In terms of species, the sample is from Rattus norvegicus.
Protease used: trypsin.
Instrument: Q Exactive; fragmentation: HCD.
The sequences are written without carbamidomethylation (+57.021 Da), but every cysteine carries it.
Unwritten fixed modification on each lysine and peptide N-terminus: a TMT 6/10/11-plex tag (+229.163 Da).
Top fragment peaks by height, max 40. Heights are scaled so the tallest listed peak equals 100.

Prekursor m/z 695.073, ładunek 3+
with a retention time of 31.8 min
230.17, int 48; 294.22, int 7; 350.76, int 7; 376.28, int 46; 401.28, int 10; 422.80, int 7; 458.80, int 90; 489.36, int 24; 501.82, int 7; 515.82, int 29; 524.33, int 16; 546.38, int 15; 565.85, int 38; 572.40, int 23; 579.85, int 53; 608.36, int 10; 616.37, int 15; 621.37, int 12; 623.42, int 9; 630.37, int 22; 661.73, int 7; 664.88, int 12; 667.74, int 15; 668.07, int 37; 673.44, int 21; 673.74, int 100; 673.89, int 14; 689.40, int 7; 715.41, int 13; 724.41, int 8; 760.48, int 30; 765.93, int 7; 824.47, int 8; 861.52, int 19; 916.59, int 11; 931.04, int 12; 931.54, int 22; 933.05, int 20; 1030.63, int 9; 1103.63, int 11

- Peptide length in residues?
  A total of 12 residues.

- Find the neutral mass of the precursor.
  2082.197 Da, obtained as 3 × (m/z − 1.00728).

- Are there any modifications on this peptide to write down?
  Yes - oxidation on M10.

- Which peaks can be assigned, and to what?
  [(230.17, "whole tag"), (294.22, "b1++"), (350.76, "b2++"), (376.28, "y1+"), (401.28, "b3++"), (458.80, "b4++"), (489.36, "y2+"), (515.82, "b5++"), (572.40, "y3-CH4SO+"), (579.85, "b6++"), (621.37, "b7-H2O++"), (630.37, "b7++"), (664.88, "b8-H2O++"), (673.44, "y4-CH4SO+"), (673.74, "precursor-CH4SO+++"), (673.89, "b8++"), (689.40, "precursor-NH3+++"), (715.41, "b9-H2O++"), (724.41, "b9++"), (760.48, "y5-CH4SO+"), (824.47, "y5+"), (861.52, "y6-CH4SO+"), (916.59, "b4+"), (1030.63, "b5+"), (1103.63, "y8-CH4SO+")]

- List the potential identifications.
  1. KLTDNQTSTM(ox)IK - very strong

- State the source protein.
  Protein argonaute-1 (Ago1, A0A8I5Y871), residues 364 to 375; number of other genes with the same peptide: 4.